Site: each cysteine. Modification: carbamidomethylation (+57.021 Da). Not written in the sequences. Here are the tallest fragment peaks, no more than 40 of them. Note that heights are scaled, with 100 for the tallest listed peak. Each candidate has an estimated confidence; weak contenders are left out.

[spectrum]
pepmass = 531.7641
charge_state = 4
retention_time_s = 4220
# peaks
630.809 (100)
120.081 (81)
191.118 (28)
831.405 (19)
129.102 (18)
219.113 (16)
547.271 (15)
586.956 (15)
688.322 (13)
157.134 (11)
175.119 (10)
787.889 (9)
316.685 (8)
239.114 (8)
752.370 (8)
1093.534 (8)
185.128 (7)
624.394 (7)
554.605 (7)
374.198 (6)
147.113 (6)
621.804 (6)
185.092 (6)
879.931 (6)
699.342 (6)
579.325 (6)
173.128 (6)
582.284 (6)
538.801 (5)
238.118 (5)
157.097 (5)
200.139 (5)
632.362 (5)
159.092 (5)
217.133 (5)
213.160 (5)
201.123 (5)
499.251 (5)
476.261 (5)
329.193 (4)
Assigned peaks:
175.119,y1 +R
329.193,y3 +PG
476.261,y4 +F
632.362,y5 +R
316.685,y5^2+
374.198,y6^2+ +D
582.284,y9^2+ +TWE
630.809,y10^2+ +P
688.322,y11^2+ +D
752.370,y12^2+ +K
787.889,y13^2+ +A
831.405,y14^2+ +S
554.605,y14^3+
879.931,y15^2+ +P
586.956,y15^3+
219.113,b2 +FA
621.804,y10-H2O^2+
191.118,a2
157.097,int. PS-CO
185.092,int. PS
200.139,int. AK
499.251,int. PSAKD
120.081,imm. F
159.092,imm. W
Possible identities:
1) FAFPSAKDPTWEDRFPGR	firm, 99%
Chemical formula: C99H138N26O27
Monoisotopic mass: 2123.0225 Da
Bond coverage: 13 of 17
Protein match: All-trans-retinol 13,14-reductase (RETSAT, Q6NUM9)
Protein positions: 440-457
Precursor neutral mass: 2123.027 Da
Residues whose order the peaks leave open: F1-A2, T10-E12, P16-G17

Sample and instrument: The origin of the sample is Homo sapiens. The sample: clinical group: histologically normal; time: fetal; material: liver; extract: basic reversed-phase peptide fractionation; method: basic reversed-phase fractionation, LTQ Orbitrap Elite; fraction: 25. The data were collected using HCD fragmentation.